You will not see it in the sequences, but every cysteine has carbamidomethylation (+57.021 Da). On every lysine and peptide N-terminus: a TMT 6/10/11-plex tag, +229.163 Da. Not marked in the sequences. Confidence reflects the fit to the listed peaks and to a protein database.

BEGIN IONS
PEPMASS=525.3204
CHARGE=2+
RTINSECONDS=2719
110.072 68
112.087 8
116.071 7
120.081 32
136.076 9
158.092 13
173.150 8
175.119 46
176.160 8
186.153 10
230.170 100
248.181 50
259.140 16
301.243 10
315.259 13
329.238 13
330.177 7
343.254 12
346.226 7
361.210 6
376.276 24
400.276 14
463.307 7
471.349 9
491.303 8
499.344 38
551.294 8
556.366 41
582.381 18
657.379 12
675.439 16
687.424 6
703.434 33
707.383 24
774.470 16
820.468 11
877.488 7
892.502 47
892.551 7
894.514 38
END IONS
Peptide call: LGVGFATR, 0.99
Modified residues: only the fixed ones; Formula: C45[13C]4H81N12[15N]O12; Calculated monoisotopic mass: 1048.6232 Da; Intensity explained: 54%; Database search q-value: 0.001; Observed mass: 1048.626 Da; Termini: one end was not made by the enzyme; Order not fixed by the main ion series: none
Ion assignments: imm R-NH3 at 112.087; imm F at 120.081; y1-NH3 at 158.092; y1 at 175.119; cleaved tag at 230.170; y2-NH3 at 259.140; a1 at 315.259; y3-NH3 at 330.177; b1 at 343.254; b2 at 400.276; a3 at 471.349; b3 at 499.344; y5 at 551.294; b4 at 556.366; a5 at 675.439; b5 at 703.434; y7 at 707.383; b6 at 774.470

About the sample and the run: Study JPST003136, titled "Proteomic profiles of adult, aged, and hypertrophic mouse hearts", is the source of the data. The sample material stems from Mus musculus. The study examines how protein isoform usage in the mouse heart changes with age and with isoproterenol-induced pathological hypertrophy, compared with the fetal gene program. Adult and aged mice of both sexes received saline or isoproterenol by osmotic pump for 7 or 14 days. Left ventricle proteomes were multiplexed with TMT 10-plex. Recorded for this sample: strain: C57BL/6J; material: heart left ventricle. The digestion used trypsin. MS instrument: Q Exactive | fragmentation: HCD.